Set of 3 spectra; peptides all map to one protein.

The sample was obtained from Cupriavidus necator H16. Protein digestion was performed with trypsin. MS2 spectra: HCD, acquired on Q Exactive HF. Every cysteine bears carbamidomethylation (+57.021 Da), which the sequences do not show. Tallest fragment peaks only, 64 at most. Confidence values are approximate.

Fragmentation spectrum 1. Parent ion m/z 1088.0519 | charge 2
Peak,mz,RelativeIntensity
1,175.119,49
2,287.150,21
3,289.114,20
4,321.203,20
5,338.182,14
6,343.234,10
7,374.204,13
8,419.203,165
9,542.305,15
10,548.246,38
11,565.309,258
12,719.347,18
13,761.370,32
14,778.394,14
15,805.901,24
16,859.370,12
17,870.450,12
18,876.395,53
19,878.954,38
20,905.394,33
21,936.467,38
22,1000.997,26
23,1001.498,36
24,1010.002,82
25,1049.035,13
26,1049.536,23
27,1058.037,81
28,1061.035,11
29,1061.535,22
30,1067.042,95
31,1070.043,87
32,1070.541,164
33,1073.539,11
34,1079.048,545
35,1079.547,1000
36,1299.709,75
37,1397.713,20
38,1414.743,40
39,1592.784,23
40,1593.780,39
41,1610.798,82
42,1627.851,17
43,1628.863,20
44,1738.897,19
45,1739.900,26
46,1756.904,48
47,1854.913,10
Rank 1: FRDEGRDILFFVDNIYR
Probability: 99%
Ions assigned: 175.119 (y1), 338.182 (y2), 565.309 (y4), 1073.539 (y8), 1299.709 (y10), 1414.743 (y11), 1627.851 (y13), 1756.904 (y14), 878.954 (y14^2), 936.467 (y15^2), 419.203 (b3), 548.246 (b4), 761.370 (b6), 876.395 (b7), 1610.798 (b13), 805.901 (b13^2), 1000.997 (b16^2), 1397.713 (y11-NH3), 1738.897 (y14-H2O), 1854.913 (y15-NH3), 287.150 (b2-NH3), 859.370 (b7-NH3), 1592.784 (b13-H2O), 1593.780 (b13-NH3), 1079.048 (precursor-H2O^2), 1079.547 (precursor-NH3^2), 1001.498 (b16^2 M+1), 1628.863 (y13 M+1), 1739.900 (y14-H2O M+1)

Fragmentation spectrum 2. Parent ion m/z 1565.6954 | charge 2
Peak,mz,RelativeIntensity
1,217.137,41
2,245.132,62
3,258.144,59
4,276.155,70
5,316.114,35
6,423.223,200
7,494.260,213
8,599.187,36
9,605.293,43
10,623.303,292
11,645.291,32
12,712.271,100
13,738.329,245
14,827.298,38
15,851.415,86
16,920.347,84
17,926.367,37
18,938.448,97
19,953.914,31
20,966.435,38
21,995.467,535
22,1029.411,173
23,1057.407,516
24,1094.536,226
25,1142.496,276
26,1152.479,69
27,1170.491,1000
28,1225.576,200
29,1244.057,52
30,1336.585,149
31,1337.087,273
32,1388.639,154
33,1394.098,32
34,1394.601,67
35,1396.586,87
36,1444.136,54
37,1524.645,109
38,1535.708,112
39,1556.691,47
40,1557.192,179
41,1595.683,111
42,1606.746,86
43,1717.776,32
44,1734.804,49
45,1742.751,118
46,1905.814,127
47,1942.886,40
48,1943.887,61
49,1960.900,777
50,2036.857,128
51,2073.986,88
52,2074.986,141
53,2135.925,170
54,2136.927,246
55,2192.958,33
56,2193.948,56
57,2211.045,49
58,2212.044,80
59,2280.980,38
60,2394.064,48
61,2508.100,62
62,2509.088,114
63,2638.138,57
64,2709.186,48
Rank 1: MLVDGECDHLPEQAFYMVGSIDEAFEK
Probability: 99%
Ions assigned: 276.155 (y2), 423.223 (y3), 494.260 (y4), 623.303 (y5), 738.329 (y6), 851.415 (y7), 938.448 (y8), 995.467 (y9), 1094.536 (y10), 1225.576 (y11), 1388.639 (y12), 1535.708 (y13), 1606.746 (y14), 1734.804 (y15), 1960.900 (y17), 2073.986 (y18), 2211.045 (y19), 1336.585 (y23^2), 1394.098 (y24^2), 245.132 (b2), 645.291 (b6), 920.347 (b8), 1057.407 (b9), 1170.491 (b10), 1396.586 (b12), 1524.645 (b13), 1595.683 (b14), 1742.751 (b15), 1905.814 (b16), 2036.857 (b17), 2135.925 (b18), 2192.958 (b19), 2508.100 (b22), 258.144 (y2-H2O), 605.293 (y5-H2O), 1717.776 (y15-NH3), 1942.886 (y17-H2O), 1943.887 (y17-NH3), 1152.479 (b10-H2O), 217.137 (a2), 1029.411 (a9), 1142.496 (a10), 1556.691 (precursor-H2O^2), 1557.192 (precursor-NH3^2), 316.114 (internal DEA), 1337.087 (y23^2 M+1), 1394.601 (y24^2 M+1), 2074.986 (y18 M+1), 2136.927 (b18 M+1), 2193.948 (b19 M+1), 2212.044 (y19 M+1), 2509.088 (b22 M+1)

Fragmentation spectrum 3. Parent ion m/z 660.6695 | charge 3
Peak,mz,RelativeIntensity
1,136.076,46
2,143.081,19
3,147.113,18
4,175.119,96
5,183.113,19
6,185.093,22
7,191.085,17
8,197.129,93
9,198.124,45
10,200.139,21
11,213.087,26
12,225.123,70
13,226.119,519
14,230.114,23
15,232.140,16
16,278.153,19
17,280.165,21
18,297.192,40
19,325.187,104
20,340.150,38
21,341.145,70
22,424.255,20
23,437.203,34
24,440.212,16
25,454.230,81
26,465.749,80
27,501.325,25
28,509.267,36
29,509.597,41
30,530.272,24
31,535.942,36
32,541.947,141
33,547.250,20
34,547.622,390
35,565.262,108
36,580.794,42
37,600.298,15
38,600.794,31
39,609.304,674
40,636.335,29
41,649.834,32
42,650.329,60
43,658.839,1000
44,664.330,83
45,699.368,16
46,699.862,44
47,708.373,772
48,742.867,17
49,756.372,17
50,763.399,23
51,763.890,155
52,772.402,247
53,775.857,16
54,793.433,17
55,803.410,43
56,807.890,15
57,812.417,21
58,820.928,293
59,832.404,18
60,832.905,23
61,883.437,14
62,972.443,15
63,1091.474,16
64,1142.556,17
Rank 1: (-17.03)-QLDPQVVGTEHYEVARR
Probability: 99%
Ions assigned: 175.119 (y1), 501.325 (y4), 793.433 (y6), 465.749 (y7^2), 530.272 (y8^2), 580.794 (y9^2), 609.304 (y10^2), 658.839 (y11^2), 708.373 (y12^2), 772.402 (y13^2), 820.928 (y14^2), 547.622 (y14^3), 225.123 (b2), 340.150 (b3), 437.203 (b4), 565.262 (b5), 664.330 (b6), 763.399 (b7), 600.298 (y10-H2O^2), 600.794 (y10-NH3^2), 649.834 (y11-H2O^2), 650.329 (y11-NH3^2), 699.368 (y12-H2O^2), 699.862 (y12-NH3^2), 763.890 (y13-NH3^2), 812.417 (y14-NH3^2), 547.250 (b5-H2O), 197.129 (a2), 636.335 (a6), 185.093 (internal DP-CO), 198.124 (internal PQ-CO), 213.087 (internal DP), 226.119 (internal PQ), 325.187 (internal PQV), 341.145 (internal DPQ), 424.255 (internal PQVV), 440.212 (internal DPQV), 454.230 (internal LDPQ), 136.076 (imm(Y))

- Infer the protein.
  ATP synthase subunit beta (atpD, Q0K5M7).

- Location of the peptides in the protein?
  FRDEGRDILFFVDNIYR (237-253), QLDPQVVGTEHYEVARR (350-366), MLVDGECDHLPEQAFYMVGSIDEAFEK (436-462).

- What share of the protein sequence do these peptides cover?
  13% of the sequence (61 out of 467 residues).